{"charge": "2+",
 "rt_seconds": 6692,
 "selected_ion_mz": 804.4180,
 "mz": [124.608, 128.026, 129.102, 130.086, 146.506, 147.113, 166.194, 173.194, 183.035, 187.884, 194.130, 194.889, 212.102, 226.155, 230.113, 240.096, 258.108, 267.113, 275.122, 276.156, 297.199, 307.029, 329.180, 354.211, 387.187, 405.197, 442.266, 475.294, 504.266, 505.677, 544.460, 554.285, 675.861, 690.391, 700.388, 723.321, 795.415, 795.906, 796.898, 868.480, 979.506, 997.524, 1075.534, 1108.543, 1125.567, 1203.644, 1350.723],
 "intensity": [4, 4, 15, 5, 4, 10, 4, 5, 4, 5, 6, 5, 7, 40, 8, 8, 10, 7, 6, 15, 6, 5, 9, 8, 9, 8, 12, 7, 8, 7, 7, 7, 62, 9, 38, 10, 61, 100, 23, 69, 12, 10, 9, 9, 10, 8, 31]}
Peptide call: QEPKQEPAPVVEEK [0.99]
Elemental formula: C70H114N18O25
Matched intensity: 78%
Bond coverage: 9 of 13
Stretches of unproven order: Q1-E2, P3-K4, P7-A8, P9-V10
Peak labels: 147.113 y1 +K; 276.156 y2 +E; 405.197 y3 +E; 504.266 y4 +V; 700.388 y6 +PV; 868.480 y8 +PA; 997.524 y9 +E; 1125.567 y10 +Q; 1350.723 y12 +PK; 675.861 y12++; 258.108 b2 +QE; 1203.644 b11; 129.102 y1-H2O; 130.086 y1-NH3; 387.187 y3-H2O; 979.506 y9-H2O; 1108.543 y10-NH3; 554.285 y10-H2O++; 240.096 b2-H2O; 723.321 b6-NH3; 230.113 a2; 795.415 precursor-H2O++; 795.906 precursor-NH3++; 226.155 int. PK; 354.211 int. PKQ

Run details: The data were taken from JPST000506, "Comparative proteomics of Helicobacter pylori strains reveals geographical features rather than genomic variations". Recorded for this sample: organism: Helicobacter pylori. Proteins were subjected to digestion with trypsin.